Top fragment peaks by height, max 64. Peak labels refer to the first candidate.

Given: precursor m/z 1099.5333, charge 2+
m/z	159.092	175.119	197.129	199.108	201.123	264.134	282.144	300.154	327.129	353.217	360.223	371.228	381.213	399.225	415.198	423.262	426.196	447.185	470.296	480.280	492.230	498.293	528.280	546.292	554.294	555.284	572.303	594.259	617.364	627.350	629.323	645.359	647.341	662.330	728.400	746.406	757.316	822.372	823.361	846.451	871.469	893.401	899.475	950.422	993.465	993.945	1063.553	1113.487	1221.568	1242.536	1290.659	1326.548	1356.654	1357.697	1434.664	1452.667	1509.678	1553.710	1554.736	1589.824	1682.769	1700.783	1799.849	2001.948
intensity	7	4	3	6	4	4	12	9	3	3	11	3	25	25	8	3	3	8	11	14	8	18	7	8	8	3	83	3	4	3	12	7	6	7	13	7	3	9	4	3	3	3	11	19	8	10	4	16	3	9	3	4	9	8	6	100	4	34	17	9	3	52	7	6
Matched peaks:
492.23 → y4
662.33 → y6 +GL
822.37 → y7 +C(+57.02)
893.40 → y8 +A
950.42 → y9 +G
1113.49 → y10 +Y
1242.54 → y11 +E
1452.67 → y13 +PL
1553.71 → y14 +T
1700.78 → y15 +F
1799.85 → y16 +V
2001.95 → y18 +TT
197.13 → b2 +VP
399.23 → b4 +TT
498.29 → b5 +V
645.36 → b6 +F
746.41 → b7 +T
1434.66 → y13-H2O
1682.77 → y15-H2O
381.21 → b4-H2O
480.28 → b5-H2O
627.35 → b6-H2O
728.40 → b7-H2O
371.23 → a4
470.30 → a5
617.36 → a6
199.11 → internal PT
201.12 → internal TV
282.14 → internal PTT-H2O
300.15 → internal PTT
546.29 → internal PTTVF
647.34 → internal PTTVFT
Match: VPTTVFTPLEYGAC(+57.02)GLSEEK (very strong, 99%)
Chemical formula: C98H152N22O33S
Error: -4.2 ppm
Matched intensity: 63%
Bond coverage: 12 of 19

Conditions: Derived from Homo sapiens. Sample details: run type: fraction series; strain: MHCC97H; material: cells; health: hepatocellular carcinoma; method: Q Exactive, data-dependent LC-MS/MS; fraction: fraction 8. Fragmentation by HCD.